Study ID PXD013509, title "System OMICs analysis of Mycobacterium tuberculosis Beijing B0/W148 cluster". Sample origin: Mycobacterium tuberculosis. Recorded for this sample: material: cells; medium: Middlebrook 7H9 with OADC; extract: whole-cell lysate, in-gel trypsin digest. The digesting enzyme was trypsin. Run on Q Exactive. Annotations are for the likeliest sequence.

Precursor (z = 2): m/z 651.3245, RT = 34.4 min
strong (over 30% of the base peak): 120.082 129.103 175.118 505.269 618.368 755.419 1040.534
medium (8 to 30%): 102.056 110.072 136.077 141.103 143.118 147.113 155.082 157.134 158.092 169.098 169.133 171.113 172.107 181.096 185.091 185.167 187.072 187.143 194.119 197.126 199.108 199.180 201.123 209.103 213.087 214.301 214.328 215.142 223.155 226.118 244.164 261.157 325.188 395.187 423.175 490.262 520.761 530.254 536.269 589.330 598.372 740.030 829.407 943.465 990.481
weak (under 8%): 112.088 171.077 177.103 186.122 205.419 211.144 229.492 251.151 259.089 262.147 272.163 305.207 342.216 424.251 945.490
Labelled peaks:
- 175.118: y1
- 262.147: y2
- 505.269: y5
- 618.368: y6
- 755.419: y7
- 943.465: y9
- 1040.534: y10
- 520.761: b11^2
- 158.092: y1-NH3
- 536.269: int. PGMHL
- 110.072: imm(H)
- 112.088: imm(R-NH3)
- 120.082: imm(F)
Possible identities:
  GGFPGMHLGSVSR (0.99)
Modifications: none | Calculated mass: 1300.6346 Da | Bonds covered: 7 of 12 | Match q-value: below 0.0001 | From protein: Universal stress protein Rv1996 (Rv1996, P9WLP1) | Taxon: Mycobacterium tuberculosis | Residues the ladder does not order: G1-F3, G5-M6, G9-V11